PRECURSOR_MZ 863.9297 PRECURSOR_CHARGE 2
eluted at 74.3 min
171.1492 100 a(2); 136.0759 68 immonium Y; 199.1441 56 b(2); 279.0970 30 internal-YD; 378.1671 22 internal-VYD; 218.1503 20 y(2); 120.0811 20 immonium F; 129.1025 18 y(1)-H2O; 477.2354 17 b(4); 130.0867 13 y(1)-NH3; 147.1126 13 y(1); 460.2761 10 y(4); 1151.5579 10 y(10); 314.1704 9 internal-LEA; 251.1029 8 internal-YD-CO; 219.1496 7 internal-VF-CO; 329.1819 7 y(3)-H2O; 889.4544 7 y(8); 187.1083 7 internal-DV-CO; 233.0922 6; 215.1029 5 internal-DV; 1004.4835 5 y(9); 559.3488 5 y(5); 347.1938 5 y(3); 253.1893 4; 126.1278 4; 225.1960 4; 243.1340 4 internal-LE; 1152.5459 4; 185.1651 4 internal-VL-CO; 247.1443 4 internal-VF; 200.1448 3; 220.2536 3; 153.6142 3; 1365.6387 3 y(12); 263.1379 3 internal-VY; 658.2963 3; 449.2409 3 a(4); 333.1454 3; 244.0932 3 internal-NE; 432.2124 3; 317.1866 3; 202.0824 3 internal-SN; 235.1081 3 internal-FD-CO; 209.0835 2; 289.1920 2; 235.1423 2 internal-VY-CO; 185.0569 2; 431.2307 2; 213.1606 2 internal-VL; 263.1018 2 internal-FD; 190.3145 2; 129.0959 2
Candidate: VVYDVFDSNEVLEAK
Probability: 99%
Other possibilities: none
Mods: none
Formula: C78H119N17O27
Mass error: -0.7 ppm
Matched intensity: 90%
Cleavages seen: 11 of 14

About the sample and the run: Organisms in this study: Aeromonas bestiarum and Aeromonas rivuli. Cell pellets were lysed with beads and sonication; proteins from cells or supernatant were TCA precipitated, reduced, alkylated and trypsin digested, then HLB desalted. NanoLC C18 with a 240 min gradient on a Q Exactive Plus, DDA top10 HCD, duplicate injections. Experimental condition: strain: DSM 13956; material: culture supernatant (secretome); medium: M9 minimal medium with amorphous chitin 0.5 g/L. Proteins were proteolysed with trypsin. Method used for fragmentation: HCD.